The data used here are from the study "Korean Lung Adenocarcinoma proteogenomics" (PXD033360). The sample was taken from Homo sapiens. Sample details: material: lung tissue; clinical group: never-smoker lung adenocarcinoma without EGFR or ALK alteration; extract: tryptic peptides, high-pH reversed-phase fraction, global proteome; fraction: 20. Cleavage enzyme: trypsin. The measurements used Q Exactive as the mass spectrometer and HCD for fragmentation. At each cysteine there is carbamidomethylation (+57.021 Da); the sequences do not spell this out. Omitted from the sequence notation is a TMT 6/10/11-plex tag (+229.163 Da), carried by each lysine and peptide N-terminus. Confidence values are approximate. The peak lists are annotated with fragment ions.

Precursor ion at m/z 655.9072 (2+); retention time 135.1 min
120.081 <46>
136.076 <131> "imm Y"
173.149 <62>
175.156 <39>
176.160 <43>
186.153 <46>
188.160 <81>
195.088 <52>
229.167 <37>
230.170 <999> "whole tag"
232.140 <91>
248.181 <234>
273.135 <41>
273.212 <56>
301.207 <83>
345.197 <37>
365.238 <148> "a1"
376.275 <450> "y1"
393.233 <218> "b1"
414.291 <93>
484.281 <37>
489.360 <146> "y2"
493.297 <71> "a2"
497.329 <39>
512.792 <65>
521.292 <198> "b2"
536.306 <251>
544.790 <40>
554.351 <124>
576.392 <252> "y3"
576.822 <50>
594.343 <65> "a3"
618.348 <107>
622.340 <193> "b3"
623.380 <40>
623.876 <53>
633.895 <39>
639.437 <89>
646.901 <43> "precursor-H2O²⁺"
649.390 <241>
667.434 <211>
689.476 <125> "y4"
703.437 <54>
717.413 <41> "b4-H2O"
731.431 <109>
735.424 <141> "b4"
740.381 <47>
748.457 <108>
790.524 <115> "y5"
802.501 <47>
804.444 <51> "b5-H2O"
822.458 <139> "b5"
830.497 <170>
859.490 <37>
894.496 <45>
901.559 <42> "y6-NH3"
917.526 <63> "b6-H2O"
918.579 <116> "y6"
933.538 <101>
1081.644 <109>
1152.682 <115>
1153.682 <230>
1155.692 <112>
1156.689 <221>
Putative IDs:
1. YQTLSLK, confident, 99%
Elemental formula: C55[13C]8H105N11[15N]2O16 | Precursor error: -1.0 ppm | Explained intensity: 49% | Protein: Structural maintenance of chromosomes protein 3 (SMC3, Q9UQE7) | Taxon: Homo sapiens | Neutral mass: 1309.800 Da
Another precursor seems to contribute: ALM[Oxidation]GLYHGQVLCK/3 at m/z 655.37, with b2 414.291, y2 536.306, b4 618.348, y3 649.390, b5 731.431, y4 748.457, b6 894.496, y6 933.538